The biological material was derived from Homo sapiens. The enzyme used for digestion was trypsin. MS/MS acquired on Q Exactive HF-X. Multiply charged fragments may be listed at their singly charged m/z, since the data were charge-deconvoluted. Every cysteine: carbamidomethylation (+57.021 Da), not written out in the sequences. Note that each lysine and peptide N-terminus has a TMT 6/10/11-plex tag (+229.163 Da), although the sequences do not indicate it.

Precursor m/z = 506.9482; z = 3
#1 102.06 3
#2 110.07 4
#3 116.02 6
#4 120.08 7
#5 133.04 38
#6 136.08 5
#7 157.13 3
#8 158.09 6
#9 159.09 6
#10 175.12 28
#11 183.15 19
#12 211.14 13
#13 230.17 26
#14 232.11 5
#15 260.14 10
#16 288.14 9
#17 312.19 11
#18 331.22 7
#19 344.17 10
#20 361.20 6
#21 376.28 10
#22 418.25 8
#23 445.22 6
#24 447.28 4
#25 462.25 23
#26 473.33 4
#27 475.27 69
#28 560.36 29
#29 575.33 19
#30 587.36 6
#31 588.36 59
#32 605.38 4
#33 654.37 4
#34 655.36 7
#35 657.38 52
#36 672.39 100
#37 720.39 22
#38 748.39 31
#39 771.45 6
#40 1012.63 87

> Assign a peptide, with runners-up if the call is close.
TSGLCVPLTWR [almost certain]

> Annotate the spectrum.
y5	672.39
b3	475.27
b4	588.36
imm C(cam)	133.04
b5	748.39
a4	560.36
y1	175.12
intact tag	230.17
y3	462.25
a5	720.39
internal-PL-CO	183.15
y4	575.33
internal-PL	211.14
internal-PLT	312.19
y2-NH3	344.17
internal-TW-CO	260.14
internal-TW	288.14
b2	418.25
b1	331.22
y5-NH3	655.36
y1-NH3	158.09
imm W	159.09
y3-NH3	445.22
y6	771.45
y2	361.20
a3	447.28
y5-H2O	654.37

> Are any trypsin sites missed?
No.